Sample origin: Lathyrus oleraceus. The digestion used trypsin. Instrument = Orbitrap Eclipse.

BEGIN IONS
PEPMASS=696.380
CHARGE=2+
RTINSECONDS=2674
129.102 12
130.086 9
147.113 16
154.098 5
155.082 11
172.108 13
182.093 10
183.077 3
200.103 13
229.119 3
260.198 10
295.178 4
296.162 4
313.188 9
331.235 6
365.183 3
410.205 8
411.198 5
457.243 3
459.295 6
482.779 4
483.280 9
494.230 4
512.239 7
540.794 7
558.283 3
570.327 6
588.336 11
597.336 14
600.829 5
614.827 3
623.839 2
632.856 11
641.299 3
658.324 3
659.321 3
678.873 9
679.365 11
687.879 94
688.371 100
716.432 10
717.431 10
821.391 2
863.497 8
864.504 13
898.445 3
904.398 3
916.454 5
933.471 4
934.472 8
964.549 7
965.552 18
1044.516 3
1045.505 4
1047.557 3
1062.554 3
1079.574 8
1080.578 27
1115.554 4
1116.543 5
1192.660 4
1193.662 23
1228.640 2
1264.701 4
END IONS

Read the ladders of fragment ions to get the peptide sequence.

Precursor record: m/z 696.380 | charge 2+ | neutral mass 1390.745 Da.

y series, C-terminal residue first, counted from water plus a proton (19.018):
y1 147.113: +128.095 = K
y2 260.198: +113.085 = L/I
y3 331.235: +71.037 = A
y4 459.295: +128.060 = Q
y5 588.336: +129.041 = E
y6 716.432: +128.096 = K
y7 863.497: +147.065 = F
y8 964.549: +101.052 = T
y9 1079.574: +115.025 = D
y10 1192.660: +113.086 = L/I
Mass difference, last y ion to MH+: 199.09 = tentatively A + Q, order unknown

b series (read from the N-terminus; start 1.007, a proton):
b2 200.103: +199.096 = tentatively A + Q, order unknown
b3 313.188: +113.085 = L/I
b? 933.471: +620.283 = an unassigned stretch

That gives <gap 199.096>LDTFKEQALK; these steps do not settle the rest. L = Leu or Ile.

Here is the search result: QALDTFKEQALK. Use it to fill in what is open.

199.096: QA, 199.096 by calculation
The whole peptide comes to 1390.746 Da, against 1390.745 measured.

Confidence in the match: 99%
Assignments:
- 147.113: y1
- 260.198: y2
- 331.235: y3
- 459.295: y4
- 588.336: y5
- 716.432: y6
- 863.497: y7
- 964.549: y8
- 482.779: y8^2+
- 1079.574: y9
- 1192.660: y10
- 200.103: b2
- 313.188: b3
- 933.471: b8
- 129.102: y1-H2O
- 130.086: y1-NH3
- 570.327: y5-H2O
- 1062.554: y9-NH3
- 623.839: y11-NH3^2+
- 182.093: b2-H2O
- 183.077: b2-NH3
- 295.178: b3-H2O
- 296.162: b3-NH3
- 410.205: b4-H2O
- 512.239: b5-NH3
- 658.324: b6-H2O
- 172.108: a2
- 229.119: int LD
- 457.243: int KEQA